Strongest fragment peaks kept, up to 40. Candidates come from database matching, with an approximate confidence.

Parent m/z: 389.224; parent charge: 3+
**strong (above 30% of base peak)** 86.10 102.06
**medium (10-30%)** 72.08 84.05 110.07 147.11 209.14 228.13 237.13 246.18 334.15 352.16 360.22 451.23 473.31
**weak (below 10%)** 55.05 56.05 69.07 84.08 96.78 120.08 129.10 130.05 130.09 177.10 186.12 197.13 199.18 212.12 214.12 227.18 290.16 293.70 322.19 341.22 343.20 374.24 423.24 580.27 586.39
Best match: HVDVEIINVK, 0.50; HVDVEILNVK, 0.50
These differ only by I and L, which have the same mass.
Neutral mass: 1164.650 Da
Explained peaks (best match): 86.10 L/I immonium, 102.06 E immonium, 110.07 H immonium, 84.05 E-H2O immonium, 72.08 V immonium, 352.16 b3, 237.13 b2, 473.31 y4, 451.23 b4, 360.22 y3, 334.15 b3-H2O, 228.13 IN internal, 209.14 a2, 147.11 y1, 246.18 y2, 129.10 y1-H2O, 343.20 y3-NH3, 341.22 IIN internal, 130.09 y1-NH3, 186.12 NV-CO internal, 423.24 a4, 84.08 K-NH3 immonium, 199.18 II-CO internal, 586.39 y5, 580.27 b5, 214.12 NV internal, 227.18 II internal, 293.70 y5^2

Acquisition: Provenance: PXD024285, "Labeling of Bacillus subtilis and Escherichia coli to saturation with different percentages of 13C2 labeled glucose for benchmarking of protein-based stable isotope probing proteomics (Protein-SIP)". Species in the dataset: Escherichia coli and Bacillus subtilis subsp. subtilis 6051-HGW. Benchmark for protein-based stable isotope probing: Escherichia coli and Bacillus subtilis pure cultures were grown to saturation labeling with glucose in which 0 to 10% was replaced by single-carbon labeled 13C2 glucose (eight levels, triplicate cultures). Proteomes were measured to test algorithms estimating 13C content of peptides. Recorded for this sample: strain: ATCC 6051; material: cells; medium: Bacillus minimal medium with glucose; treatment: glucose-2-13C labeling; dose: 0% 13C2 glucose (natural abundance). The digestion used trypsin. For these measurements the instrument was Q Exactive Plus and fragmentation was done by HCD.